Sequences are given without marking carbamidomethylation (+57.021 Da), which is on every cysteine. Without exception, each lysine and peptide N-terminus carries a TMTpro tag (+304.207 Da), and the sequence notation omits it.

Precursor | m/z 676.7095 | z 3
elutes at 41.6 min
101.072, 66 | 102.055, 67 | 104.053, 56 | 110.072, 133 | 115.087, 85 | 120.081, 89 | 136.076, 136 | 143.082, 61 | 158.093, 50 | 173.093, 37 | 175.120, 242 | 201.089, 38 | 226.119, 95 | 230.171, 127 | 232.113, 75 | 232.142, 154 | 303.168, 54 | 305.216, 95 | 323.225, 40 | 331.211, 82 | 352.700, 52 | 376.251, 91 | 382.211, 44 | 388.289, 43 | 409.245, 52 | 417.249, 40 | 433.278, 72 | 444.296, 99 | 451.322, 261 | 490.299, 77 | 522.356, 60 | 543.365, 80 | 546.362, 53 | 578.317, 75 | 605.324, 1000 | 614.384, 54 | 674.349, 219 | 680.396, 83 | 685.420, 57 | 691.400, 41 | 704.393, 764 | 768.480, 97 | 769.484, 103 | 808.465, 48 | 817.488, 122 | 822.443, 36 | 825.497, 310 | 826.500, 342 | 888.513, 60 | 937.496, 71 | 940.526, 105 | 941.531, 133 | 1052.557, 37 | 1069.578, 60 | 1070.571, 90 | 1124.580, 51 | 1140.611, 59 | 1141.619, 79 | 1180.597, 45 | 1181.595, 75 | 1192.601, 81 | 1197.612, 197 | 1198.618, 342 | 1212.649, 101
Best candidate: ANDVIAAEDGPQVLVGR
Confidence: 99%
Alternatives: none found
Calculated monoisotopic mass: 2027.0972 Da; Mass error: +4.7 ppm; Explained intensity: 56%; Bond coverage: 15 of 16; Precursor neutral mass: 2027.107 Da
Matched peaks: {"immonium Q": 101.072, "immonium E": 102.055, "int. AA-CO": 115.087, "int. AA": 143.082, "y1-NH3": 158.093, "int. AE-CO": 173.093, "y1": 175.120, "int. AE": 201.089, "int. PQ": 226.119, "y2": 232.142, "whole tag": 305.216, "y3": 331.211, "b1": 376.251, "int. GPQV": 382.211, "y4": 444.296, "b2": 490.299, "y5": 543.365, "b3": 605.324, "b4": 704.393, "y7": 768.480, "y8-NH3": 808.465, "b5": 817.488, "y8": 825.497, "b6": 888.513, "y9": 940.526, "b7-H2O": 941.531, "y10-NH3": 1052.557, "y10": 1069.578, "y11": 1140.611, "y11 iso1": 1141.619}

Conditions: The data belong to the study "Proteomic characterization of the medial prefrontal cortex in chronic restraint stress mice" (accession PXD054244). Origin (species): Mus musculus. Experimental condition: material: medial prefrontal cortex. Peptides were generated by digestion with trypsin. Measurements were performed with Orbitrap Fusion Lumos as the instrument.